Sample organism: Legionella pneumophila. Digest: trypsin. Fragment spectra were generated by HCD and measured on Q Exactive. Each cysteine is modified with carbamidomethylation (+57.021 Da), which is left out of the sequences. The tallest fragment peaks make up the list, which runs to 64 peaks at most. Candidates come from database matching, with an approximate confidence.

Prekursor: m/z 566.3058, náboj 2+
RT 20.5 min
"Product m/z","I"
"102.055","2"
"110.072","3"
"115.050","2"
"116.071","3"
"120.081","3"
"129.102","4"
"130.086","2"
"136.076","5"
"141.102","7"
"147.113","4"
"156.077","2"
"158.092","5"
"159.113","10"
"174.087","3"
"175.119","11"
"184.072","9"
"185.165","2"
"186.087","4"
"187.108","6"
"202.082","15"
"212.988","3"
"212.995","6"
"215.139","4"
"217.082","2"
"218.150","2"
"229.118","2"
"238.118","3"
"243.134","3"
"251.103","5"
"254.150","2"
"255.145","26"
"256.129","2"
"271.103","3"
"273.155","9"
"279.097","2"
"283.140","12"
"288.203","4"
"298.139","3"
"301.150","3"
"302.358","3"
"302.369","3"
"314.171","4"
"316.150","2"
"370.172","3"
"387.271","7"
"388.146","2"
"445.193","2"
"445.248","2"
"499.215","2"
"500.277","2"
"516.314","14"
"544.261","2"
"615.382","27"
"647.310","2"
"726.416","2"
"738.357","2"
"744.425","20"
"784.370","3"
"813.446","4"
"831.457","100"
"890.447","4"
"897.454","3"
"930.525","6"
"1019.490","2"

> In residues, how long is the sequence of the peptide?
The peptide is 11 residues long.

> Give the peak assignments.
  102.055 immonium E
  115.050 b2
  158.092 y1-NH3
  159.113 internal SV-CO
  174.087 a3
  175.119 y1
  184.072 b3-H2O
  187.108 internal SV
  202.082 b3
  217.082 internal SE
  229.118 internal EV
  273.155 a4
  283.140 b4-H2O
  288.203 y2
  298.139 internal VSE-H2O
  301.150 b4
  316.150 internal VSE
  370.172 b5-H2O
  387.271 y3
  445.193 internal SEVE
  499.215 b6-H2O
  500.277 y9-H2O++
  516.314 y4
  615.382 y5
  726.416 y6-H2O
  744.425 y6
  813.446 y7-H2O
  831.457 y7
  930.525 y8

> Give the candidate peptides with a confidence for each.
GGSVSEVEVIR (0.99)

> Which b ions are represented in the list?
b2, b3 and b4.

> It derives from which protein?
Membrane fusion protein (MFP) family protein (JBK99_02115, A0A378KIG8), residues 167 to 177 (shared; other genes: 8).

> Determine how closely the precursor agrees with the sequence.
That is an error of +3.4 ppm, since the calculated m/z is 566.3039.

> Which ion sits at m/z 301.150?
The peak at m/z 301.150 comes from b4, that is, the first 4 residues (GGSV), charge 1+.